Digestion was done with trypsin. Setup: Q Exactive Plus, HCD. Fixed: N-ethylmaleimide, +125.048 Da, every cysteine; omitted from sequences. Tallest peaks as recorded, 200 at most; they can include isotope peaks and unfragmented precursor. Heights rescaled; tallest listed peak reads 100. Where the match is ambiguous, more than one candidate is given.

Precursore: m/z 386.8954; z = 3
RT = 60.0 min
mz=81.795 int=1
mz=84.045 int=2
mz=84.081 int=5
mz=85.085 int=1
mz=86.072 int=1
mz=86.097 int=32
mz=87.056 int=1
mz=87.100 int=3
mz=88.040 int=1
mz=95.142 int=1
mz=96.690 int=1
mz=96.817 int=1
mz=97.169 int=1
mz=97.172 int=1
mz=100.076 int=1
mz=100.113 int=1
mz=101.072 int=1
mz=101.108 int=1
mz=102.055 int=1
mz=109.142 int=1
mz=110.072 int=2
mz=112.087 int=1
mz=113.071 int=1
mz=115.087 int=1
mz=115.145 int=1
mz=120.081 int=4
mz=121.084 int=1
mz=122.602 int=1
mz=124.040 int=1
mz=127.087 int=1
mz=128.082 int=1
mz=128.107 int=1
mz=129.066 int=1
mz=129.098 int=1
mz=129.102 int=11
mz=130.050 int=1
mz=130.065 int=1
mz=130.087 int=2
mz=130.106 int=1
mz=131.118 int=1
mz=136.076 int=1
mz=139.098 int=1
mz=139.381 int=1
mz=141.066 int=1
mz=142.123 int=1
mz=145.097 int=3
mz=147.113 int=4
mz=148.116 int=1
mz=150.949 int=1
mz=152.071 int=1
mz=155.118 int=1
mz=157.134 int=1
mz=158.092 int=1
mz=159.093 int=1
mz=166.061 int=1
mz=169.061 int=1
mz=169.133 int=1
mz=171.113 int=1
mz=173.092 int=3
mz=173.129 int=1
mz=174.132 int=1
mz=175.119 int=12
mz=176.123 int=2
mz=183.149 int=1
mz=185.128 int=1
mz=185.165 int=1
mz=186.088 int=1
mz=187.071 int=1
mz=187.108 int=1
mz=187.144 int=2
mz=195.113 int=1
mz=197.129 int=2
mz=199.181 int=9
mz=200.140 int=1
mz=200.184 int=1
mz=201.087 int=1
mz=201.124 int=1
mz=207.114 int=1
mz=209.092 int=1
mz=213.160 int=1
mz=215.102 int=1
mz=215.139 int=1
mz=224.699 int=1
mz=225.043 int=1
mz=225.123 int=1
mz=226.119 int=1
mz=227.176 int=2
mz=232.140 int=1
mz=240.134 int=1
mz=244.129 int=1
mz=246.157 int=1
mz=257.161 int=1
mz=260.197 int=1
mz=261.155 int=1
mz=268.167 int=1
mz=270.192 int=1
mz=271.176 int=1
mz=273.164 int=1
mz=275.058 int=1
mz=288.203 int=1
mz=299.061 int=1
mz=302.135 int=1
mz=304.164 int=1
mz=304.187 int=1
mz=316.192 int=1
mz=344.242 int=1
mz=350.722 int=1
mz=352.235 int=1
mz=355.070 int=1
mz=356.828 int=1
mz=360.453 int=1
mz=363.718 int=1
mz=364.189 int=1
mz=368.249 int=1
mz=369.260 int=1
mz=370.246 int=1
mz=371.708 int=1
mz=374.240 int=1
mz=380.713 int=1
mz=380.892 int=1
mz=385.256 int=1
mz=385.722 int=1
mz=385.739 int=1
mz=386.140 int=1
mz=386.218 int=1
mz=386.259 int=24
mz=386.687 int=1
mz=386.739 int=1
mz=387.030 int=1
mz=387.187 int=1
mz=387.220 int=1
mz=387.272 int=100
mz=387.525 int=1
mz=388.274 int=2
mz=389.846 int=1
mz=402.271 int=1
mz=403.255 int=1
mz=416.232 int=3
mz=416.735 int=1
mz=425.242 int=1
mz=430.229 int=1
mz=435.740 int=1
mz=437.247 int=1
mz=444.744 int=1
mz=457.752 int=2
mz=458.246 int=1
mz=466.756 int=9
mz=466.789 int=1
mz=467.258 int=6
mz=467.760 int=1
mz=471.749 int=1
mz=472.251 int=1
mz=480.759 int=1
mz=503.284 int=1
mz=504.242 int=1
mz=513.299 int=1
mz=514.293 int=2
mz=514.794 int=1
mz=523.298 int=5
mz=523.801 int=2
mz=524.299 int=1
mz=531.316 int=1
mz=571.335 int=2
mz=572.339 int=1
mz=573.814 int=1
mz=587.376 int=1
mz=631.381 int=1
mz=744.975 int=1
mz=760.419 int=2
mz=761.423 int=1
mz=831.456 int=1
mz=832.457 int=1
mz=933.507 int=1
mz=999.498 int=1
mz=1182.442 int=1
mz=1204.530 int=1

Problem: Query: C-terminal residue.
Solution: That is lysine (K).

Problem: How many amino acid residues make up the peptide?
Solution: Length: 10 residues.

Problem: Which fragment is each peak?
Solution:
147.11 → y1 +K
261.16 → y2 +N
374.24 → y3 +L
503.28 → y4 +E
631.38 → y5 +K
316.19 → y5^2
760.42 → y6 +E
380.71 → y6^2
831.46 → y7 +A
416.23 → y7^2
466.76 → y8^2 +T
523.30 → y9^2 +L
227.18 → b2 +LL
129.10 → y1-H2O
130.09 → y1-NH3
244.13 → y2-NH3
371.71 → y6-H2O^2
457.75 → y8-H2O^2
458.25 → y8-NH3^2
514.29 → y9-H2O^2
199.18 → a2
380.89 → p-H2O^3
145.10 → TA-CO internal
173.09 → TA internal
187.14 → LT-CO internal
197.13 → LT-H2O internal
201.09 → AE internal
215.14 → LT internal
302.14 → TAE internal
387.19 → EKE internal
430.23 → TAEK internal
84.05 → immonium E-H2O
84.08 → immonium K-NH3
86.10 → immonium L/I
87.06 → immonium N
101.11 → immonium K
102.06 → immonium E
85.09 → immonium K-NH3+i
87.10 → immonium L/I+i
148.12 → y1+i
200.18 → a2+i
416.74 → y7^2+i
467.26 → y8^2+i
467.76 → y8^2+2i
514.79 → y9-H2O^2+i
523.80 → y9^2+i
524.30 → y9^2+2i
761.42 → y6+i
832.46 → y7+i

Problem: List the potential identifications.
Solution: LLTAEKELNK
Confidence: secure

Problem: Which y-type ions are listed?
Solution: y1, y2, y3, y4, y5, y6, y7, y8 and y9.

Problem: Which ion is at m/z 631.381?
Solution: Ion: y5. m/z: 631.381. Corresponds to the last 5 residues (KELNK), charge 1+.

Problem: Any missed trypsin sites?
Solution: 1 altogether: after K6.